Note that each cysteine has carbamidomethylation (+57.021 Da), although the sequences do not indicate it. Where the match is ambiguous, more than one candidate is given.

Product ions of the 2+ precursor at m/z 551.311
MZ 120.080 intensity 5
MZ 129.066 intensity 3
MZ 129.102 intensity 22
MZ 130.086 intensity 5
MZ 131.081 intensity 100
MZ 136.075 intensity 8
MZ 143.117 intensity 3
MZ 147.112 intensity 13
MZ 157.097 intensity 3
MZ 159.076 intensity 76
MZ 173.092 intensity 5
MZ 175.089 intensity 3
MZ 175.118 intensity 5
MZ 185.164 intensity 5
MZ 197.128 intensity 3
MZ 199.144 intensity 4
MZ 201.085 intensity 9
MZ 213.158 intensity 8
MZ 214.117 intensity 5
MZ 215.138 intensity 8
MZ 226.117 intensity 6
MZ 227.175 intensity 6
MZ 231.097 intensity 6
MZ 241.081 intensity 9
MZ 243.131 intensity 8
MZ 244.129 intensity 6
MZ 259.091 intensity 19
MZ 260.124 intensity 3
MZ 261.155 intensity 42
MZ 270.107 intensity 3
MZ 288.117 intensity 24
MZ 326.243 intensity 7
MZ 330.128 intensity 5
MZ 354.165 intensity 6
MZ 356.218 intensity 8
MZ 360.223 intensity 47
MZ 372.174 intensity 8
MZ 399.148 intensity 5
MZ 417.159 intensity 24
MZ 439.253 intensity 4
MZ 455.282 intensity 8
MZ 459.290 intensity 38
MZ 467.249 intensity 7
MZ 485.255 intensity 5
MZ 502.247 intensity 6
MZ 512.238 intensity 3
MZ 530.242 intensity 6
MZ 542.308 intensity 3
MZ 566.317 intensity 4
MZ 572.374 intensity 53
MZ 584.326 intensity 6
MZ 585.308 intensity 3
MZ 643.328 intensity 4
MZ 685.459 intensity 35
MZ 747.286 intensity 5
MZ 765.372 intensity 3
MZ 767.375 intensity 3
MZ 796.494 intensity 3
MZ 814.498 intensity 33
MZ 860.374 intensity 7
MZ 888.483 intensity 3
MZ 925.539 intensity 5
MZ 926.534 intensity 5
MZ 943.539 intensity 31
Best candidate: SAEEILVVNK
Confidence: firm
Other possibilities: n/a
Elemental formula: C48H84N12O17
Calculated mass: 1100.6077 Da
Share of listed intensity explained: 89%
Cleavages seen: 8 of 9
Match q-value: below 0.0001
Source protein: Uncharacterized protein (CELE_Y39B6A.10, Q9NET7)
Residues: 237-246
Measured neutral mass: 1100.607 Da
Interpreted peaks: 131.081 = a2, 159.076 = b2, 572.374 = y5, 360.223 = y3, 261.155 = y2, 459.290 = y4, 685.459 = y6, 814.498 = y7, 943.539 = y8, 288.117 = b3, 417.159 = b4, 129.102 = y1-H2O, 259.091 = int. EE, 147.112 = y1, 241.081 = int. EE-H2O, 201.085 = int. AE, 243.131 = int. EI, 215.138 = int. EI-CO, 356.218 = int. EIL, 213.158 = int. LV, 455.282 = int. EILV, 372.174 = int. EEI, 326.243 = int. ILV, 244.129 = y2-NH3, 530.242 = b5, 354.165 = int. EEI-H2O, 502.247 = a5, 231.097 = int. EE-CO, 227.175 = int. IL, 130.086 = y1-NH3, 485.255 = int. EEIL, 173.092 = int. AE-CO, 399.148 = b4-H2O, 330.128 = int. AEE, 926.534 = y8-H2O isotope, 185.164 = int. LV-CO, 925.539 = y8-H2O, 214.117 = int. VN, 643.328 = b6, 199.144 = int. VV, 542.308 = parent-H2O 2+, 270.107 = b3-H2O, 796.494 = y7-H2O, 260.124 = a3

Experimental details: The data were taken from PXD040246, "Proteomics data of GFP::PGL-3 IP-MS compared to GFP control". The sample originates from Caenorhabditis elegans. Sample details: material: embryos; treatment: heat stress (26 °C); extract: GFP-Trap immunoprecipitation. Proteolysis was carried out with trypsin. Run on Orbitrap Exploris 480, fragmented with HCD.